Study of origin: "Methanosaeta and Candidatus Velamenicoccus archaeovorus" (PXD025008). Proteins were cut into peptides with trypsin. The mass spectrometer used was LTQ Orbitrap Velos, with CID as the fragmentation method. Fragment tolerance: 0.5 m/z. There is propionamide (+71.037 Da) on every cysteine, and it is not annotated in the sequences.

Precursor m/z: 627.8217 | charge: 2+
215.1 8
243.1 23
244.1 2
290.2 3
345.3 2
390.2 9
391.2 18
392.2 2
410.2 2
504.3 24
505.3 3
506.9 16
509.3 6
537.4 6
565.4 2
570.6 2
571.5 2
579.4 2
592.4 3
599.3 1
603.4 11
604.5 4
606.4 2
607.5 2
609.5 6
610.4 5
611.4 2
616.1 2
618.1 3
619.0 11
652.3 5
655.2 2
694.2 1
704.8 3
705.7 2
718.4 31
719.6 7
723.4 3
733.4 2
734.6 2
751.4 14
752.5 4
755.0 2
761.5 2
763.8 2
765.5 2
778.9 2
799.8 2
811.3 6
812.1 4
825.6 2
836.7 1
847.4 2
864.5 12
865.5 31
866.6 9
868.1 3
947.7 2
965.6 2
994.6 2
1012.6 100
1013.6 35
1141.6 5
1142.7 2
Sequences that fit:
1. IEFFDVLTDR: 99%
PTMs: none; Chemical formula: C58H87N13O18; Theoretical neutral mass: 1253.6292 Da; Error: -0.3 ppm; Bond coverage: 8 of 9; Precursor neutral mass: 1253.629 Da; Order not shown by the fragments: D9-R10
Labelled peaks:
215.1 8 a2
243.1 23 b2
244.1 2 ?
290.2 3 y2
345.3 2 ?
390.2 9 b3
391.2 18 y3
392.2 2 y3 M+1
410.2 2 ?
504.3 24 y4
505.3 3 y4 M+1
506.9 16 y8^2+
509.3 6 a4
537.4 6 b4
565.4 2 ?
570.6 2 ?
571.5 2 y9^2+
579.4 2 ?
592.4 3 ?
599.3 1 ?
603.4 11 y5
604.5 4 y5 M+1
606.4 2 ?
607.5 2 ?
609.5 6 ?
610.4 5 ?
611.4 2 ?
616.1 2 ?
618.1 3 ?
619.0 11 parent-18^2+
652.3 5 b5
655.2 2 ?
694.2 1 ?
704.8 3 ?
705.7 2 ?
718.4 31 y6
719.6 7 y6 M+1
723.4 3 a6
733.4 2 b6-18
734.6 2 ?
751.4 14 b6
752.5 4 b6 M+1
755.0 2 ?
761.5 2 ?
763.8 2 ?
765.5 2 ?
778.9 2 ?
799.8 2 ?
811.3 6 ?
812.1 4 ?
825.6 2 ?
836.7 1 ?
847.4 2 ?
864.5 12 b7
865.5 31 y7
866.6 9 y7 M+1
868.1 3 ?
947.7 2 ?
965.6 2 b8
994.6 2 y8-18
1012.6 100 y8
1013.6 35 y8 M+1
1141.6 5 y9
1142.7 2 y9 M+1